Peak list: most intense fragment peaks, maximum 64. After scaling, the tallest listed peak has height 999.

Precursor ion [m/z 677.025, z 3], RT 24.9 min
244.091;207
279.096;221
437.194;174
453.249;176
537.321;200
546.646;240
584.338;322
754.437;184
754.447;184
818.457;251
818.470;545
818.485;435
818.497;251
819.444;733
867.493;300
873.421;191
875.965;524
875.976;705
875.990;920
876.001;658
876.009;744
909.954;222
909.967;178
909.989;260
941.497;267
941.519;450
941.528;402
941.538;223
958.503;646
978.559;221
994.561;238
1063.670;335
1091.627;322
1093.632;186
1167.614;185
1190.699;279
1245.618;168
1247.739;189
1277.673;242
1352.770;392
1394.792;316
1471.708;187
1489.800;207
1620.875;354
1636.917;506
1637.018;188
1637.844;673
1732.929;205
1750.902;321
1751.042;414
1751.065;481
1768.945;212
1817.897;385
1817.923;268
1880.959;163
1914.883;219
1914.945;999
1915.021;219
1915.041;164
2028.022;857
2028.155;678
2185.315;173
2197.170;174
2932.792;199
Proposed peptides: {"LPGFYRKTKLVGFQDME": "90%"}
Calculated mass: 2028.0503 Da | Protein: Tumor necrosis factor receptor superfamily member 19 (TNFRSF19, Q9NS68) | Position in protein: 118-134 | Order not fixed by the main ion series: G3-K9, L10-F13
Fragment ions: 279.096 y2; 537.321 b9-H2O++; 754.447 b13++; 818.470 b14++; 875.990 b15++; 909.967 y15++; 941.497 b16++; 958.503 y16++; 1091.627 b9; 1277.673 y11-H2O; 1732.929 b15-H2O

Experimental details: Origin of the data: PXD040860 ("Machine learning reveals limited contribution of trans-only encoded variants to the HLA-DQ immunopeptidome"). In terms of species, the sample is from Homo sapiens. Recorded for this sample: run type: fraction series; strain: IHW09043; material: HLA-homozygous B lymphoblastoid cells; medium: RPMI with 15% fetal bovine serum and sodium pyruvate; extract: HLA-DQ-bound peptides (SPVL3 antibody affinity eluate); fraction: RP-HPLC fraction 22. Protease digestion: not performed. The mass spectrometer was TripleTOF 5600.